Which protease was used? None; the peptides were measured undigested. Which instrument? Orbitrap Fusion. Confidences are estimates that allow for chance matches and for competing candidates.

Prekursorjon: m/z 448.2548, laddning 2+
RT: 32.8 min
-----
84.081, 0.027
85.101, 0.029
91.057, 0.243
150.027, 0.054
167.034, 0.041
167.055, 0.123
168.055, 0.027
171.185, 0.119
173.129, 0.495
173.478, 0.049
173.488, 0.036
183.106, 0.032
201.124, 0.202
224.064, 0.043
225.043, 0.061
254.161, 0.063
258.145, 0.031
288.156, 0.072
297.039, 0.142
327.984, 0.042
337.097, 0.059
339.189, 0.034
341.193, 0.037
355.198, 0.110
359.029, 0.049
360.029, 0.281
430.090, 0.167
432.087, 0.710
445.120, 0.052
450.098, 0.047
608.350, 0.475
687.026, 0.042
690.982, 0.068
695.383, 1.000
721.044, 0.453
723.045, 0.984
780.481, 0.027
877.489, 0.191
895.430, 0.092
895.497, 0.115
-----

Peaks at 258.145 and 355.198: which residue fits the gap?
Measured gap 97.053 versus residue mass 97.053: a match to proline (P).

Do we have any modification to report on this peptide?
No, nothing to report.

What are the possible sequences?
SLSPRPPAA (high)

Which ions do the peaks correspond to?
173.129 is a2; 201.124 is b2; 258.145 is y3; 288.156 is b3; 339.189 is y7-H2O++; 341.193 is SPR internal; 355.198 is y4; 608.350 is y6; 695.383 is y7; 895.497 is p

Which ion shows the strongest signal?
At m/z 695.383: y7, corresponding to the last 7 residues (SPRPPAA), charge 1+.